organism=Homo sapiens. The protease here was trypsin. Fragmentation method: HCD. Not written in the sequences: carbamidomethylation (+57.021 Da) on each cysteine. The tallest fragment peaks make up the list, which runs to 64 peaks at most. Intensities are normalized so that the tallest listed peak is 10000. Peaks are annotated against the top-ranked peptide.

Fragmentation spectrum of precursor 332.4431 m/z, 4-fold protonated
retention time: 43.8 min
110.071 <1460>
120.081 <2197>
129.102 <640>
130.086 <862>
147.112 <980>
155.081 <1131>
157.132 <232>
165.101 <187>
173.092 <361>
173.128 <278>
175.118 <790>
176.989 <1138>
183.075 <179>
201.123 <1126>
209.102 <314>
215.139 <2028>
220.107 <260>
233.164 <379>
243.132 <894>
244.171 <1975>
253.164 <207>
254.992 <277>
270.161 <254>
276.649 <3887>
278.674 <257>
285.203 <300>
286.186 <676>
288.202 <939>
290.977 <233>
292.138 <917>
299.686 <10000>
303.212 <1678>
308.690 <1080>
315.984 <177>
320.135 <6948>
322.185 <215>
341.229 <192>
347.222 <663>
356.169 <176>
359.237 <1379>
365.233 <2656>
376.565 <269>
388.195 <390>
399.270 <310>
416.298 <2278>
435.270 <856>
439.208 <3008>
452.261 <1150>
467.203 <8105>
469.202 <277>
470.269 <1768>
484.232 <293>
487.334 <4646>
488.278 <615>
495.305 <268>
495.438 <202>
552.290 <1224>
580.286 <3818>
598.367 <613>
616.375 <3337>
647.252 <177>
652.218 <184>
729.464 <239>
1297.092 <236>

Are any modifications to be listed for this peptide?
No modifications to list.

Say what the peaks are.
y1 +K = 147.112; y2 +R = 303.212; y3 +L = 416.298; y4 +A = 487.334; y4(2+) = 244.171; y5 +E = 616.375; y5(2+) = 308.690; y6 +L = 729.464; y6(2+) = 365.233; y8(2+) +FL = 495.305; y1-H2O = 129.102; y1-NH3 = 130.086; y2-H2O = 285.203; y2-NH3 = 286.186; y3-NH3 = 399.270; y5-H2O = 598.367; y5-H2O(2+) = 299.686; b2-H2O = 183.075; b3-H2O = 320.135; b4-H2O = 467.203; b5-H2O = 580.286; a2 = 173.092; int. AH = 209.102; int. LE-CO = 215.139; int. LE = 243.132; int. ALR = 341.229; int. AHF = 356.169; int. EALR = 470.269; Imm-H = 110.071; Imm-F = 120.081

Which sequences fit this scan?
1. EAHFLLEALRK [confident, 99%]

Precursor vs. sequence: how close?
Calculation gives m/z 332.4437, hence an error of -1.7 ppm.